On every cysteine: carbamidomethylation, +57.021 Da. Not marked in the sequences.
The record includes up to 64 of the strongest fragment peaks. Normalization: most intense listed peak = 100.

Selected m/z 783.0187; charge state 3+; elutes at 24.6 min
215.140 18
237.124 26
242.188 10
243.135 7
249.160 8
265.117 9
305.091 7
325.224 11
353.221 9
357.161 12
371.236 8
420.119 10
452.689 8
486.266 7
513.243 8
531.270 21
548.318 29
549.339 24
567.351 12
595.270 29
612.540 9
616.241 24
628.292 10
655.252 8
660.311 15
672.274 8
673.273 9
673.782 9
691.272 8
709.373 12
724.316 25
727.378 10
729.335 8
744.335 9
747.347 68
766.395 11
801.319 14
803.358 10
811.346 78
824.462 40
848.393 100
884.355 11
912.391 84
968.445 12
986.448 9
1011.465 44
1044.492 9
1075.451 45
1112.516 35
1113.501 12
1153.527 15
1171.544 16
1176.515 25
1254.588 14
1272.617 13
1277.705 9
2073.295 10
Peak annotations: a2 = 215.140; internal TY-CO = 237.124; internal LK = 242.188; b2 = 243.135; internal TY = 265.117; internal CGS = 305.091; internal KPV = 325.224; b3-H2O = 353.221; internal PVC = 357.161; b3 = 371.236; internal CGSD = 420.119; b10-H2O(2+) = 513.243; y4-CH4SO = 531.270; b5-H2O = 549.339; b5 = 567.351; y4 = 595.270; internal PVCGSD = 616.241; b12-NH3(2+) = 628.292; y5-CH4SO = 660.311; b6-H2O = 709.373; y5 = 724.316; b6 = 727.378; y6-CH4SO = 747.347; b7-H2O = 766.395; b15-H2O(2+) = 803.358; y6 = 811.346; y7-CH4SO = 848.393; y7 = 912.391; b9-H2O = 968.445; b9 = 986.448; y8-CH4SO = 1011.465; y8 = 1075.451; b11-H2O = 1153.527; b11 = 1171.544; y9 = 1176.515; b12-H2O = 1254.588
Putative peptide: ELKPVCGSDGQTYTSECIM[+15.9949]R
Confidence: near certain, 99%
Modified residues: oxidation on M19
Monoisotopic mass: 2346.0290 Da
Explained intensity: 75%
Precursor neutral mass: 2346.034 Da

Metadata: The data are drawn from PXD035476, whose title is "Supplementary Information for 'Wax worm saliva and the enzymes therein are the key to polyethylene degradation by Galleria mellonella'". This one is from Galleria mellonella. Conditions of this sample: material: saliva; time: larva; medium: beeswax. Proteins were cut into peptides with trypsin. The mass spectrometer was Q Exactive HF.